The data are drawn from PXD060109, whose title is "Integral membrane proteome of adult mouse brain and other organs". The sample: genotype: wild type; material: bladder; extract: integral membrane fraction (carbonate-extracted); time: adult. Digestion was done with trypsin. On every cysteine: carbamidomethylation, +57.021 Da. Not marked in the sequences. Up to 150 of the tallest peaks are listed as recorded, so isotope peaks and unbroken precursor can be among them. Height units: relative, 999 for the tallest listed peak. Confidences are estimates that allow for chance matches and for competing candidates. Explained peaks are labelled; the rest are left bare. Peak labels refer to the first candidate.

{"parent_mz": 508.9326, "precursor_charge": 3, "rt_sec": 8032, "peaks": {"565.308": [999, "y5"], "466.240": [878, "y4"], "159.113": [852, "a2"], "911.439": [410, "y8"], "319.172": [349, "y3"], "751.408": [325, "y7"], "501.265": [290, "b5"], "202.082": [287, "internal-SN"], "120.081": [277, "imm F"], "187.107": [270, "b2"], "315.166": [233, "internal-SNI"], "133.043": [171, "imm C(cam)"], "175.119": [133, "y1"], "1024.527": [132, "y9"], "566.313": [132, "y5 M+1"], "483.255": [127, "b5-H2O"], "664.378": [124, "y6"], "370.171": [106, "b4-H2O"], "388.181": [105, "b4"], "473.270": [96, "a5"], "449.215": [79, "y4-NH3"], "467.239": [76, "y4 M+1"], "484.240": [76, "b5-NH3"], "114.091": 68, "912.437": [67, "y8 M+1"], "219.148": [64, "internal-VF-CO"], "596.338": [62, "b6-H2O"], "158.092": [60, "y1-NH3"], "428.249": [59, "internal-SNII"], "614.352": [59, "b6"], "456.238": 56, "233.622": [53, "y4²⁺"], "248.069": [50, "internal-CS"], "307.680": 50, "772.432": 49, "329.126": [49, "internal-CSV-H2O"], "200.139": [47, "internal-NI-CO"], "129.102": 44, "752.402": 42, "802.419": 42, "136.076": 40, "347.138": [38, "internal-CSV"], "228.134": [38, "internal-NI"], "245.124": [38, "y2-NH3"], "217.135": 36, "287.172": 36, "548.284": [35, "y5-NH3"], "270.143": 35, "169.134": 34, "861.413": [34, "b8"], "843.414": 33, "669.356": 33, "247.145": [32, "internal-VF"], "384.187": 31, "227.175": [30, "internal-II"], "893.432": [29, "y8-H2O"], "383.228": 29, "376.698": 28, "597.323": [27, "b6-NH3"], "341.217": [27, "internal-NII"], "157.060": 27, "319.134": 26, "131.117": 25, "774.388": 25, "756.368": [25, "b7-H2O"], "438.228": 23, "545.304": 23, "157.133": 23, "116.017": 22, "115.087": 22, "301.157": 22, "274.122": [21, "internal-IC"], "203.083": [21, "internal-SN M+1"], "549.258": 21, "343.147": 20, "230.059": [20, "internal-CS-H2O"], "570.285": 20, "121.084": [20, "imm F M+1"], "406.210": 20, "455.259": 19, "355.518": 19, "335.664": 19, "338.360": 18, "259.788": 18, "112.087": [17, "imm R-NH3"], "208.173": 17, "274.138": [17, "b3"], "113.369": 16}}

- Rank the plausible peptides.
  SVSNIICSVVFGSR (prob. 0.99)